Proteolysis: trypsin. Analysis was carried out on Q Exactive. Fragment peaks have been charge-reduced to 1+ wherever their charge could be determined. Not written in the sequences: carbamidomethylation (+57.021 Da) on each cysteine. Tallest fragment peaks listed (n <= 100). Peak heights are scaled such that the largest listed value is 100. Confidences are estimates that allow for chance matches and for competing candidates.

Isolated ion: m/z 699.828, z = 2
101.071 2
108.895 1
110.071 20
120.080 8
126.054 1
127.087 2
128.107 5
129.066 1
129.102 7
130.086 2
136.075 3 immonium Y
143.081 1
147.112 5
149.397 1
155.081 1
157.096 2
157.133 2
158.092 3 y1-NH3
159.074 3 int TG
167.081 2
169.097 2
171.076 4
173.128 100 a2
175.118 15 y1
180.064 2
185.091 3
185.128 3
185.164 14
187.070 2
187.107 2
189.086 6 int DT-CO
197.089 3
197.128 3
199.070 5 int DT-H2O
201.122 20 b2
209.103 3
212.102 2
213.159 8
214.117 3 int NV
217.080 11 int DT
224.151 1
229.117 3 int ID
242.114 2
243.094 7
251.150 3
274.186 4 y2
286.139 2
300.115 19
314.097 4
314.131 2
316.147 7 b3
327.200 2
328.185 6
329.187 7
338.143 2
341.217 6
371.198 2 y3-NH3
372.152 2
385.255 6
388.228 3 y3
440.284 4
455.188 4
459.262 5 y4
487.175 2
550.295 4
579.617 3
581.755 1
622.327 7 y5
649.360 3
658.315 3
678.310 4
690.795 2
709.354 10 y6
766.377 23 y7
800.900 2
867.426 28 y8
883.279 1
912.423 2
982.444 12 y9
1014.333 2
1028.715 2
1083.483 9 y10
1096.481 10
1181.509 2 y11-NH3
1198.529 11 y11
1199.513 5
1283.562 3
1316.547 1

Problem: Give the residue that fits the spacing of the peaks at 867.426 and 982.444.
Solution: For a gap of 115.018, the match is aspartate (D), with residue mass 115.027.

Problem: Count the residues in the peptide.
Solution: The peptide is 13 residues long.

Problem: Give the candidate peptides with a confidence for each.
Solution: SIDTDTGSYANVR
Chance of being right: 99%

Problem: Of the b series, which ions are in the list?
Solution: b2 and b3.